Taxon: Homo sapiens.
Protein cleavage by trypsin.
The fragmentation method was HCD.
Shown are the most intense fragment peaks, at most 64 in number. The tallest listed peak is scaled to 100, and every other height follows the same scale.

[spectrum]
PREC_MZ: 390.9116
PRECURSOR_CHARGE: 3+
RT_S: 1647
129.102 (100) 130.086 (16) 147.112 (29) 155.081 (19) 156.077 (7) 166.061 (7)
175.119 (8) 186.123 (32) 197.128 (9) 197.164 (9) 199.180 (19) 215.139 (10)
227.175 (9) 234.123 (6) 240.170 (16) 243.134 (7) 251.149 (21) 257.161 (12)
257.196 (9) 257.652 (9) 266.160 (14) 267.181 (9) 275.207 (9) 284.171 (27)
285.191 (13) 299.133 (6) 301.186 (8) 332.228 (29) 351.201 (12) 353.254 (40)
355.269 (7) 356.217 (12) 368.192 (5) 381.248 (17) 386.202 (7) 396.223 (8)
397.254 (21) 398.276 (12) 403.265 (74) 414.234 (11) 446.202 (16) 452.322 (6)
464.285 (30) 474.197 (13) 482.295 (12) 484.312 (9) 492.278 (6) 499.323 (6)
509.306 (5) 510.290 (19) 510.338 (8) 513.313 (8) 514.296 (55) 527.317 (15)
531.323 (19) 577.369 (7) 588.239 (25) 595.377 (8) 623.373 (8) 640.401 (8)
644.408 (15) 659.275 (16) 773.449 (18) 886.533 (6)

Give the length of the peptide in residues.
Residue count: 10.

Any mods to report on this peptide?
Modified: yes (carbamylation on the N-terminus).

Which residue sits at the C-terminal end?
K = lysine.

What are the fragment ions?
147.11 = y1 +K | 275.21 = y2 +K | 332.23 = y3 +G | 403.27 = y4 +A | 531.32 = y5 +Q | 644.41 = y6 +L | 773.45 = y7 +E | 886.53 = y8 +I | 285.19 = b2 +[+43.0058]-KL | 398.28 = b3 +I | 527.32 = b4 +E | 640.40 = b5 +L | 129.10 = y1-H2O | 130.09 = y1-NH3 | 514.30 = y5-NH3 | 257.65 = y5-NH3²⁺ | 267.18 = b2-H2O | 381.25 = b3-NH3 | 509.31 = b4-H2O | 510.29 = b4-NH3 | 623.37 = b5-NH3 | 257.20 = a2 | 499.32 = a4 | 257.16 = int. AGK | 356.22 = int. LIE

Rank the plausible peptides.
{"[+43.0058]-KLIELQAGKK": "confident"}

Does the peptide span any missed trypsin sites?
The sequence shows 2: after K1 and K9.

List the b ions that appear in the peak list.
b2, b3, b4 and b5.